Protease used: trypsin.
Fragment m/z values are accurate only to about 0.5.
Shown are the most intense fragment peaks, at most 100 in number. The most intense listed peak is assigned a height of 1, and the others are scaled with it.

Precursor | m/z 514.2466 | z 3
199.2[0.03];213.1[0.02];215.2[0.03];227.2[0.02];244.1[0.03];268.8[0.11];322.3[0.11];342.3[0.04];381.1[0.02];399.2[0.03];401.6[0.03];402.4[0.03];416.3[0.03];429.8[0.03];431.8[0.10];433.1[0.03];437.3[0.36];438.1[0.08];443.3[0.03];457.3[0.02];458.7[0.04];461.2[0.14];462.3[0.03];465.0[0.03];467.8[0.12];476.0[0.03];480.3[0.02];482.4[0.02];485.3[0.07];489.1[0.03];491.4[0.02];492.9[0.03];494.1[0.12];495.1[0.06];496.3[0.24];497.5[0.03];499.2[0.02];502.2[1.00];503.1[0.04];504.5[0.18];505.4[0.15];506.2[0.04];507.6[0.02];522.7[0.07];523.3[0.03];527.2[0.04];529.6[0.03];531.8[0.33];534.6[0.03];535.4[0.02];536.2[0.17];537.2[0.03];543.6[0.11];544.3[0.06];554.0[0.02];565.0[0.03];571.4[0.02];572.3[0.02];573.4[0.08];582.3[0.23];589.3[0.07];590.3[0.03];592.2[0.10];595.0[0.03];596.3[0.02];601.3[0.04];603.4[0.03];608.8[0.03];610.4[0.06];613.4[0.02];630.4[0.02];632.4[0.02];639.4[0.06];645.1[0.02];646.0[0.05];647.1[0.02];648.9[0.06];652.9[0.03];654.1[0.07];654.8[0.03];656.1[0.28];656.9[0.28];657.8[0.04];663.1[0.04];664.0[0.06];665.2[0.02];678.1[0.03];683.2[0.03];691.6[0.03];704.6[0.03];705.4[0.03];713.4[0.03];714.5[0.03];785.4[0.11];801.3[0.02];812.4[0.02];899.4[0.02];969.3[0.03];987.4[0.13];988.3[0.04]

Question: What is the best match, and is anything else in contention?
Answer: ETFTKPDGEVDFR (confidence 0.99)

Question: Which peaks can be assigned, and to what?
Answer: y3 437.3 | y9 2+ 531.8 | y11 2+ 656.1 | y10 2+ 582.3 | y4 536.2 | b4-H2O 461.2 | y8 2+ 467.8 | y4 2+ 268.8 | y2 322.3 | y10-H2O 2+ 573.4 | y4 13C 537.2 | b4-H2O 13C 462.3